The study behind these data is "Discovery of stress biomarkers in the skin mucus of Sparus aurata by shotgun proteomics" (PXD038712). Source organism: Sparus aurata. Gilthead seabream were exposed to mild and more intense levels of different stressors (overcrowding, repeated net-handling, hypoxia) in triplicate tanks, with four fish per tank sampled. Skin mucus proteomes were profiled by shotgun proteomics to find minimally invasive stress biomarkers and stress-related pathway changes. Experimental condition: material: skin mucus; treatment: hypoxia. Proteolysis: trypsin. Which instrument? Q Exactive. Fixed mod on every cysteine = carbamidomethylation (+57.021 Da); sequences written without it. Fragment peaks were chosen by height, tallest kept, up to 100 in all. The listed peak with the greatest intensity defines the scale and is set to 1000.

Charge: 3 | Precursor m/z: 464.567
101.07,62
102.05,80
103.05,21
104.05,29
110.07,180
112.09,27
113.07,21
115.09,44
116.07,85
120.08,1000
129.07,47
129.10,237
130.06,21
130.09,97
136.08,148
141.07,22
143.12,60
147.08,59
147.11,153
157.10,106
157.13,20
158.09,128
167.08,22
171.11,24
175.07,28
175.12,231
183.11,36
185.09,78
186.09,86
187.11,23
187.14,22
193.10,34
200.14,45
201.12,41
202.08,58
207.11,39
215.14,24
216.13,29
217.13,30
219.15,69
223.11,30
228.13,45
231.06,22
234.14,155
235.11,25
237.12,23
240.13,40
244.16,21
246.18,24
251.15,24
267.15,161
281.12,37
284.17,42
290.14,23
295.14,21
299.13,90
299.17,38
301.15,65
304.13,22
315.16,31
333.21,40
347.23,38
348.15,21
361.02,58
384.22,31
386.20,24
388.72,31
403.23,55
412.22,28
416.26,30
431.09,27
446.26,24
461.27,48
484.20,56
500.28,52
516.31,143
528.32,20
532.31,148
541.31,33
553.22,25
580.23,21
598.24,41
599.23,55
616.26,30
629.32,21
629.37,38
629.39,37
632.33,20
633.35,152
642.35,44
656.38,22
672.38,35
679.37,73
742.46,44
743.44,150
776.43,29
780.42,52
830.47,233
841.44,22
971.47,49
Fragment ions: y1 +K at 147.11; y2 +S at 234.14; y3 +L at 347.23; y4 +N at 461.27; y5 +A at 532.31; y6 +F at 679.37; y7 +P at 776.43; y7^2 at 388.72; b3 +QKE at 386.20; b5 +DD at 616.26; y1-H2O at 129.10; y1-NH3 at 130.09; y2-H2O at 216.13; b2-NH3 at 240.13; b2-H2O^2 at 120.08; b3-NH3^2 at 185.09; b4-NH3 at 484.20; b5-H2O at 598.24; b5-NH3 at 599.23; b6-H2O^2 at 348.15; a1 at 101.07; internal ANL at 299.17; internal NLS at 315.16; immonium E at 102.05
Leading candidate: QKEDDPFANLSK [0.99]
Modifications: none
Calculated monoisotopic mass: 1390.6729 Da
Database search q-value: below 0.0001
Protein's organism: Sparus aurata